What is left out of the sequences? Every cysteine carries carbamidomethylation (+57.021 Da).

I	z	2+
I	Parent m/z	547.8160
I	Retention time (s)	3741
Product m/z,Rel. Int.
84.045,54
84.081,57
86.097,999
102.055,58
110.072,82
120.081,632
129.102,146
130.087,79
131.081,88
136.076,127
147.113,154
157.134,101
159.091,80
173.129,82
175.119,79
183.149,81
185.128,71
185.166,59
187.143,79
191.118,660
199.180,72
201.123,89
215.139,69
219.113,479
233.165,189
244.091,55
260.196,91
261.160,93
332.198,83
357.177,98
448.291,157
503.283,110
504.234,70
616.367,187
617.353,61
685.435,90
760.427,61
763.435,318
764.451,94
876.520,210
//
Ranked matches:
* AFLFLNEIK (very strong)
Modified residues: none | Elemental formula: C54H83N11O13 | Theoretical neutral mass: 1093.6172 Da | Precursor error: +0.2 ppm | Precursor neutral mass: 1093.617 Da | Order taken from the database: A1-F2, N6-E7
Annotation: [(147.113, "y1"), (260.196, "y2"), (503.283, "y4"), (616.367, "y5"), (763.435, "y6"), (876.520, "y7"), (219.113, "b2"), (332.198, "b3"), (129.102, "y1-H2O"), (130.087, "y1-NH3"), (191.118, "a2"), (233.165, "internal FL-CO"), (244.091, "internal NE"), (261.160, "internal FL"), (357.177, "internal LNE"), (84.045, "immonium E-H2O"), (84.081, "immonium K-NH3"), (86.097, "immonium L/I"), (102.055, "immonium E"), (120.081, "immonium F")]

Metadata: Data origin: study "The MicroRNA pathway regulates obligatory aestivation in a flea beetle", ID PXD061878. Source species: Psylliodes chrysocephalus. The digestion used trypsin. How were the spectra acquired? On Q Exactive, using HCD.